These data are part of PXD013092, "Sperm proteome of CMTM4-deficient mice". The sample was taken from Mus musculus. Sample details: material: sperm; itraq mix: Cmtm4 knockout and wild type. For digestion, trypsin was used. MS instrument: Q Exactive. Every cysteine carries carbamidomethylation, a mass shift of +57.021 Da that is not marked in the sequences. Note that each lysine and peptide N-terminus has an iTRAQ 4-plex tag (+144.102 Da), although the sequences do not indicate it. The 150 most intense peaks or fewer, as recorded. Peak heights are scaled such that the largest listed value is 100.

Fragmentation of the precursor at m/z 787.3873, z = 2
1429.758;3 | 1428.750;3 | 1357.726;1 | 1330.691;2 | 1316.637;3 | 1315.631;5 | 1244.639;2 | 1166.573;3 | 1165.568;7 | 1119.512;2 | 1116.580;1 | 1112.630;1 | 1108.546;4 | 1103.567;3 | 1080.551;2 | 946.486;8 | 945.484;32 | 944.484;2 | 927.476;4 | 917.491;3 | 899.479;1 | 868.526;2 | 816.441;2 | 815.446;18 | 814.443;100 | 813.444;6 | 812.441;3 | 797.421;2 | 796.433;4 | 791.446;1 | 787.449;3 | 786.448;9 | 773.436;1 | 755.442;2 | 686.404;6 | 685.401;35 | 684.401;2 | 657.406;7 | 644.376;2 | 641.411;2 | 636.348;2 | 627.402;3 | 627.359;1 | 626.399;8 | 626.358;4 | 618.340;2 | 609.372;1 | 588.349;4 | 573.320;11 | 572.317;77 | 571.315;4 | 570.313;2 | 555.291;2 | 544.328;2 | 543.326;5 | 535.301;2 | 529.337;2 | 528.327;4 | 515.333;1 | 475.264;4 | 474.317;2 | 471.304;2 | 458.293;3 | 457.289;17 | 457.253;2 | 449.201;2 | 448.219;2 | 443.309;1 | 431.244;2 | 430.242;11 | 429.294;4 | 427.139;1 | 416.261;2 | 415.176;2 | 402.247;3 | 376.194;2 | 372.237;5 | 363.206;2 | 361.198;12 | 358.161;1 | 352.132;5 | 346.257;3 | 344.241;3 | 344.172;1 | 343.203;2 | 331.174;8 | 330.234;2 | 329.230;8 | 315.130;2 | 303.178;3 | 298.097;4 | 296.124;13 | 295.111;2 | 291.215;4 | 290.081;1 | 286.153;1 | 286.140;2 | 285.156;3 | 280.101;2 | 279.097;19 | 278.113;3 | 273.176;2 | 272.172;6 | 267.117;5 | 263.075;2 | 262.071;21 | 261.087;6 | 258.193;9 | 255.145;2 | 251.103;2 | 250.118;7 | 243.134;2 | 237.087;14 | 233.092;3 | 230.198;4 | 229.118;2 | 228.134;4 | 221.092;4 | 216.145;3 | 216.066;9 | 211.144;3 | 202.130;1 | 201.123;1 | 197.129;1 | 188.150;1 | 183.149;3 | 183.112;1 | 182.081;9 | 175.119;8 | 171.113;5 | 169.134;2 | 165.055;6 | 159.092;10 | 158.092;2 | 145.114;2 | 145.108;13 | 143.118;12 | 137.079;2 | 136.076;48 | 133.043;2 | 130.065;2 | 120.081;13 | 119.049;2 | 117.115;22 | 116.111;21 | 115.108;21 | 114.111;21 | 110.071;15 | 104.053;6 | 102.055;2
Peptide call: IAQDLEMYGINY - near certain
Theoretical neutral mass: 1572.7616 Da | Matched intensity: 65% | Cleavages seen: 11 of 11 | Precursor neutral mass: 1572.760 Da
Assigned peaks:
m/z 182.081: y1
m/z 296.124: y2
m/z 258.193: b1
m/z 329.230: b2
m/z 457.289: b3
m/z 572.317: b4
m/z 685.401: b5
m/z 814.443: b6
m/z 945.484: b7
m/z 1108.546: b8
m/z 1165.568: b9
m/z 278.113: y2-H2O
m/z 279.097: y2-NH3
m/z 448.219: y4-H2O
m/z 449.201: y4-NH3
m/z 555.291: b4-NH3
m/z 796.433: b6-H2O
m/z 797.421: b6-NH3
m/z 927.476: b7-H2O
m/z 230.198: a1
m/z 429.294: a3
m/z 657.406: a5
m/z 786.448: a6
m/z 917.491: a7
m/z 1080.551: a8
m/z 143.118: GI-CO internal
m/z 171.113: GI internal
m/z 201.123: DL-CO internal
m/z 221.092: YG internal
m/z 228.134: IN internal
m/z 229.118: DL internal
m/z 243.134: LE internal
m/z 267.117: MY-CO internal
m/z 285.156: GIN internal
m/z 295.111: MY internal
m/z 315.130: AQD internal
m/z 352.132: MYG internal
m/z 358.161: DLE internal
m/z 102.055: immonium E
m/z 104.053: immonium M
m/z 136.076: immonium Y
m/z 145.108: cleaved tag
m/z 114.111: reporter ion
m/z 115.108: reporter ion
m/z 116.111: reporter ion
m/z 117.115: reporter ion
m/z 137.079: immonium Y isotope
m/z 280.101: y2-NH3 isotope
m/z 330.234: b2 isotope
m/z 458.293: b3 isotope
m/z 573.320: b4 isotope
m/z 686.404: b5 isotope
m/z 787.449: a6 isotope
m/z 815.446: b6 isotope
m/z 946.486: b7 isotope
m/z 1166.573: b9 isotope